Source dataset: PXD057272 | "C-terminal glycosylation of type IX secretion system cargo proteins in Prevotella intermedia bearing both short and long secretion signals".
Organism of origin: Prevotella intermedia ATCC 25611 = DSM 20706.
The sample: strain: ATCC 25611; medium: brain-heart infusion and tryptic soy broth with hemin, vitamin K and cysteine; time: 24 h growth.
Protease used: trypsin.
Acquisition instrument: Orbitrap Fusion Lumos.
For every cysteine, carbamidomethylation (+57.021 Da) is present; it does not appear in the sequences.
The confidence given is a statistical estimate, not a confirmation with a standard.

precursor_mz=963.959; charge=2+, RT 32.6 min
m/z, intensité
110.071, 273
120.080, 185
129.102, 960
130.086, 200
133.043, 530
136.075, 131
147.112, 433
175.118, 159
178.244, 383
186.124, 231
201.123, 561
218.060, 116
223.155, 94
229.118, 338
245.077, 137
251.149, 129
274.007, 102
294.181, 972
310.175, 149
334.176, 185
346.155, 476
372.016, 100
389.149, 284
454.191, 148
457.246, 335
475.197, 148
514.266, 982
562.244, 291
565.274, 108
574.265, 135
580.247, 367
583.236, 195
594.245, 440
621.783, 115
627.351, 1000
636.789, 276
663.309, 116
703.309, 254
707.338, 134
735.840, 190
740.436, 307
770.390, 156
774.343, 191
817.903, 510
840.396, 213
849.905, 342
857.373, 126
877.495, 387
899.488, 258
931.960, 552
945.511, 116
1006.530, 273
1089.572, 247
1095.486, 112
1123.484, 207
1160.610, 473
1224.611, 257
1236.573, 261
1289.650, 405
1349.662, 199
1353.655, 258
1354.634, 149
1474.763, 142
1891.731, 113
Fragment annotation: 147.112 (y1 +K), 294.181 (y2 +F), 457.246 (y3 +Y), 514.266 (y4 +G), 627.351 (y5 +L), 740.436 (y6 +I), 877.495 (y7 +H), 1006.530 (y8 +E), 1224.611 (y10 +AM[Oxidation]), 1353.655 (y11 +E), 849.905 (y14++ +CGK), 229.118 (b2 +VE), 389.149 (b3 +C), 574.265 (b5 +GK), 703.309 (b6 +E), 774.343 (b7 +A), 594.245 (b10++ +M[Oxidation]EH), 735.840 (b13++ +ILG), 129.102 (y1-H2O), 130.086 (y1-NH3), 1089.572 (y9-CH4SO), 1160.610 (y10-CH4SO), 1289.650 (y11-CH4SO), 1474.763 (y13-CH4SO), 817.903 (y14-CH4SO++), 1123.484 (b10-CH4SO), 1236.573 (b11-CH4SO), 201.123 (a2), 931.960 (p-CH4SO++), 186.124 (internal GK), 218.060 (internal CG), 223.155 (internal HI-CO), 251.149 (internal HI), 334.176 (internal LGY), 346.155 (internal CGK), 475.197 (internal ECGK), 110.071 (imm. H), 120.080 (imm. F), 133.043 (imm. C(cam)), 136.075 (imm. Y)
Putative IDs:
1) VECGKEAM[Oxidation]EHILGYFK 99%
Elemental formula: C85H131N21O26S2 | Calculated mass: 1925.9016 Da | Bond coverage: 13 of 15 | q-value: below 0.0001 | Precursor neutral mass: 1925.903 Da | Order not fixed by the main ion series: V1-E2, G4-K5